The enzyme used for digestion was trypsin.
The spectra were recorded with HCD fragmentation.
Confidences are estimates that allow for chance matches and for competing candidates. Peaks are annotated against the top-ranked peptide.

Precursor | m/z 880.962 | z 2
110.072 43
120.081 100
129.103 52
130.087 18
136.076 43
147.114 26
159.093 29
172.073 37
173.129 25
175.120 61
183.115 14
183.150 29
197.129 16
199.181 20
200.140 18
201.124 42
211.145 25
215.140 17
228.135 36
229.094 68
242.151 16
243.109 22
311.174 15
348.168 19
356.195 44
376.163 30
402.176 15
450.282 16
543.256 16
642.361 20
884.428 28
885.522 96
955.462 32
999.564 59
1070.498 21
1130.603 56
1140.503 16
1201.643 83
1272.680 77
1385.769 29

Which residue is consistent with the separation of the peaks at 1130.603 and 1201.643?
The peaks are 71.040 apart, matching alanine (A) with residue mass 71.037.

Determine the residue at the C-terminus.
Arginine, written R.

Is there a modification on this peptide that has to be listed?
No modification to report.

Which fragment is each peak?
120.08  immonium F
885.52  y8
1201.64  y11
1272.68  y12
229.09  b3
175.12  y1
999.56  y9
1130.60  y10
201.12  int(TV)
172.07  b2
376.16  b4
1385.77  y13
183.15  int(PL-CO)
173.13  int(TV-CO)
211.15  int(PL)
348.17  a4
543.26  b6-NH3
183.12  int(TV-H2O)

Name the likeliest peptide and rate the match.
NGGFLAAMNPLNTVVSR
Estimated probability: 99%
Likely co-fragmented peptide: LNQLQAGLSALEDAM[+15.9949]DAGFDDFKR (3+), giving b2 228.14, b3 356.20, y3 450.28, y7 884.43, y8 955.46, y9 1070.50